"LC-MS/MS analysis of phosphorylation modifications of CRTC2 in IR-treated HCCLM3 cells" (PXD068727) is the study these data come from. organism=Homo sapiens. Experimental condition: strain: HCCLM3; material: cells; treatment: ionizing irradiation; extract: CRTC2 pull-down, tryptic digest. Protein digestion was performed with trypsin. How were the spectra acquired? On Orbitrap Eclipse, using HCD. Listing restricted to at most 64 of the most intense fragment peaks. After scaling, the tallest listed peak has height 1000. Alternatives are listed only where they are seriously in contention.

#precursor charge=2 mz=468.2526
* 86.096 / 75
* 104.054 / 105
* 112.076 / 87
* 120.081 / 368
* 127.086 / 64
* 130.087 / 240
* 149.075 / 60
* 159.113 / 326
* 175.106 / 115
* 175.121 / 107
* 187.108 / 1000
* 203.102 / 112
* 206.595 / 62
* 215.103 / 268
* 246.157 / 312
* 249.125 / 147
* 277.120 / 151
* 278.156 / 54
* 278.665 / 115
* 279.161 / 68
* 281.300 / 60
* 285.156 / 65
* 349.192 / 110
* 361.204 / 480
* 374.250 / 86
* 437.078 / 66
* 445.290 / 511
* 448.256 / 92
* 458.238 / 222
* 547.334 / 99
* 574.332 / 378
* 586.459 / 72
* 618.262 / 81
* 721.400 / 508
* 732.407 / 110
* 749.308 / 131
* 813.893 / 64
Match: DVFEAKAR (high)
Modifications: none; Chemical formula: C41H66N12O13; Explained intensity: 64%; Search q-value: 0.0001; Species: Homo sapiens; Order taken from the database: D1-V2
Fragment assignments: 187.108: a2 | 445.290: y4 | 721.400: y6 | 361.204: y6²⁺ | 574.332: y5 | 120.081: imm. F | 246.157: y2 | 215.103: b2 | 277.120: internal-FE | 249.125: internal-FE-CO | 278.665: y5-H2O²⁺ | 175.121: y1 | 374.250: y3